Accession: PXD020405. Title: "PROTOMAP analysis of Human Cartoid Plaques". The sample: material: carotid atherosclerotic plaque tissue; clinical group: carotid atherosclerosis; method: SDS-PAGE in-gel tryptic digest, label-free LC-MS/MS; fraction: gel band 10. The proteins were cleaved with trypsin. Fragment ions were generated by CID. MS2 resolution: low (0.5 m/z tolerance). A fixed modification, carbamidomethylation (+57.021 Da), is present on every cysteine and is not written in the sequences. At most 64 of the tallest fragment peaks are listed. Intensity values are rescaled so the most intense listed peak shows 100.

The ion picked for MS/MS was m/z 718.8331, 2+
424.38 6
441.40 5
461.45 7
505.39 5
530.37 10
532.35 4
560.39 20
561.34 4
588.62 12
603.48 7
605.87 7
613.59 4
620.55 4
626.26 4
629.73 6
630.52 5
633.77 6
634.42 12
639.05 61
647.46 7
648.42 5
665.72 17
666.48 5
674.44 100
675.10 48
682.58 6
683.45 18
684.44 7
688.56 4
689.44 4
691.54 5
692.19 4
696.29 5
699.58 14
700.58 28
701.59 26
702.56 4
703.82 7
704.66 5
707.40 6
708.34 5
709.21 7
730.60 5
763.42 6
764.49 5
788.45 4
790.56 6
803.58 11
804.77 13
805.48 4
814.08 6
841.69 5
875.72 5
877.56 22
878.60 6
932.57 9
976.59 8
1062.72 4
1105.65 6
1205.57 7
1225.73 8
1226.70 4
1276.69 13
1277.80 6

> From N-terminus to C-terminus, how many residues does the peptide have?
The peptide is 14 residues long.

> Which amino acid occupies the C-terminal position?
The residue is alanine (A).

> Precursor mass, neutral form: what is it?
1435.652 Da = 2 × (m/z − 1.00728).

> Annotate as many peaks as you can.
{"505.39": "y6", "634.42": "y7 +E", "763.42": "y8 +E", "877.56": "y9 +N", "976.59": "y10 +V", "1105.65": "y11 +E", "461.45": "b4", "560.39": "b5 +V", "674.44": "b6 +N", "803.58": "b7 +E", "932.57": "b8 +E", "1205.57": "b11 +GSE", "1276.69": "b12 +A", "532.35": "a5", "561.34": "b5 M+1", "878.60": "y9 M+1", "1277.80": "b12 M+1"}

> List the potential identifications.
1. AFLEVNEEGSEAAA (prob. 99%)

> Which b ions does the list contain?
b4, b5, b6, b7, b8, b11 and b12.